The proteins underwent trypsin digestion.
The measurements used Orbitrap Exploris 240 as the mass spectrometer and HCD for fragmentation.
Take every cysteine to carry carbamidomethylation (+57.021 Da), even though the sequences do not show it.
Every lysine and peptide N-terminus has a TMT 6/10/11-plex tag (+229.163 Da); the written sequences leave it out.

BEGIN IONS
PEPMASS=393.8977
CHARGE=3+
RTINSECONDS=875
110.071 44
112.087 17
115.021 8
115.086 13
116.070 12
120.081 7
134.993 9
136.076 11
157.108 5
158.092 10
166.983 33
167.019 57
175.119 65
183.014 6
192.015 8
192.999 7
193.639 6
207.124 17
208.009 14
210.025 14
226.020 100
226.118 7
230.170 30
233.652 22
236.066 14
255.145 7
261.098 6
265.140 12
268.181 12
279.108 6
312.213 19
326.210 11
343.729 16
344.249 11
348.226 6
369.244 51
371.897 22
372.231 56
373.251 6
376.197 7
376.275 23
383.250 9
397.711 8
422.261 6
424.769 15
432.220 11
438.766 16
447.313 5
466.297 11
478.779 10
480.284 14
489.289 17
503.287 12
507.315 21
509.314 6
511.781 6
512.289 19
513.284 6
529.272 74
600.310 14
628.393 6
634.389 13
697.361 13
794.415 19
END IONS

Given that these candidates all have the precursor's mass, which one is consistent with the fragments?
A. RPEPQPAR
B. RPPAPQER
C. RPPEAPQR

It is B, RPPAPQER.

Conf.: 99%
Assigned peaks: {"112.087": "R-NH3 immonium", "157.108": "y1-H2O", "158.092": "y1-NH3", "175.119": "y1", "193.639": "b1++", "230.170": "tag ion", "233.652": "b2-NH3++", "265.140": "y4++", "326.210": "b4++", "397.711": "y7++", "432.220": "y3", "438.766": "b6++", "466.297": "b2-NH3", "503.287": "b7++", "529.272": "y4", "600.310": "y5", "634.389": "b4-NH3", "697.361": "y6", "794.415": "y7"}